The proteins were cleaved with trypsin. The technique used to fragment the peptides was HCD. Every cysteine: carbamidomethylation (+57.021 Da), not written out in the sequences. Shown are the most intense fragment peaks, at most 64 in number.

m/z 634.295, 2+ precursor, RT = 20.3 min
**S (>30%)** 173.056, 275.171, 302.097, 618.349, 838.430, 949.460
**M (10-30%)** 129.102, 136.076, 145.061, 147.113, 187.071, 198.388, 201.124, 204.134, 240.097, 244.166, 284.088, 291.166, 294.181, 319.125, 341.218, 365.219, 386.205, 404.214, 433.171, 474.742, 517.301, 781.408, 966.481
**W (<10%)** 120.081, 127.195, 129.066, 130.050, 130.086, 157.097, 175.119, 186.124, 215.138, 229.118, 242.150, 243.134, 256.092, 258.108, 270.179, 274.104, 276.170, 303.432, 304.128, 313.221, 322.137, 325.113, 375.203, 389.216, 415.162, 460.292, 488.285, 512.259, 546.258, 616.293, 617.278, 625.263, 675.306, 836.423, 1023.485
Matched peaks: 147.11 (y1 +K); 204.13 (y2 +G); 275.17 (y3 +A); 404.21 (y4 +E); 517.30 (y5 +L); 618.35 (y6 +T); 781.41 (y7 +Y); 838.43 (y8 +G); 966.48 (y9 +Q); 173.06 (b2 +DG); 302.10 (b3 +E); 129.10 (y1-H2O); 130.09 (y1-NH3); 186.12 (y2-H2O); 386.21 (y4-H2O); 949.46 (y9-NH3); 474.74 (y9-H2O^2); 284.09 (b3-H2O); 145.06 (a2); 274.10 (a3); 129.07 (internal AG); 187.07 (internal GE); 215.14 (internal TL); 240.10 (internal EQ-H2O); 243.13 (internal LE); 258.11 (internal EQ); 304.13 (internal GYT-H2O); 322.14 (internal GYT); 136.08 (imm(Y))
Candidate sequences:
* DGEQGYTLEAGK (prob. 0.99)
Mods: none; Elemental formula: C53H82N14O22; Calculated mass: 1266.5728 Da; Share of listed intensity explained: 70%; Bond coverage: 10 of 11; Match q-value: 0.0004; Measured neutral mass: 1266.575 Da; Residues whose order the peaks leave open: D1-G2